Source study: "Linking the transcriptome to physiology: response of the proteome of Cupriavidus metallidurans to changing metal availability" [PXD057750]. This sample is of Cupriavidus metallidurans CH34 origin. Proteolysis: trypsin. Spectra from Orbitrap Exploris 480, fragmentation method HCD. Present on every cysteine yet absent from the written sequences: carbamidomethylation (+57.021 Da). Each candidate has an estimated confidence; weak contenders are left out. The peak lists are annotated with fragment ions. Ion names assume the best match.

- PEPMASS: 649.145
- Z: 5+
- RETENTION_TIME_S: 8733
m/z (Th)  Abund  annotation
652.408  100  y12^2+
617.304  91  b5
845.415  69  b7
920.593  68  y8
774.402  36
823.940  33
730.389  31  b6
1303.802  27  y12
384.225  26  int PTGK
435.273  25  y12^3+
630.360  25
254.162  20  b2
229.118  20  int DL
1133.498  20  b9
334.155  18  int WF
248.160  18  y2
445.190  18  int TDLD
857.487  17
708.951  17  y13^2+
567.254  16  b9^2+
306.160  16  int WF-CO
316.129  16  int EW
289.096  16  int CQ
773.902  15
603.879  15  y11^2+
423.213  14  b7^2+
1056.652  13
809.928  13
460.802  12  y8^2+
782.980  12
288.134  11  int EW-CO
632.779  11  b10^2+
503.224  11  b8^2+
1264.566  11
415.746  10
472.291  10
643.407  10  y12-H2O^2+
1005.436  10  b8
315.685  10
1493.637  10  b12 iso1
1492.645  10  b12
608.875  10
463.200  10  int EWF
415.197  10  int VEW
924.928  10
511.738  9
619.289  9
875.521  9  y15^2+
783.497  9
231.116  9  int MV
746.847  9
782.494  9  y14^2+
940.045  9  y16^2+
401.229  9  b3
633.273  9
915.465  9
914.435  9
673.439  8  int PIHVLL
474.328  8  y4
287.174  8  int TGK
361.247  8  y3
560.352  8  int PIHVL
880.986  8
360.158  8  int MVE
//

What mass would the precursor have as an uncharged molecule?
Applying (m/z − 1.00728) × 5 yields 3240.689 Da.

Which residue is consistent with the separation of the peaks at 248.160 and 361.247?
A gap of 113.087 fits leucine or isoleucine (L/I), residue mass 113.084.

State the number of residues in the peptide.
27 residues in total.

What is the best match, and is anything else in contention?
RPFTDLDCQMVEWFLPTGKPIHVLLTK [99%]

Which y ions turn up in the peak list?
y2, y3, y4, y8, y11, y12, y13, y14, y15 and y16.

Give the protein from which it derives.
Probable GTP-binding protein EngB (engB, Q1LI69), residues 124 to 150.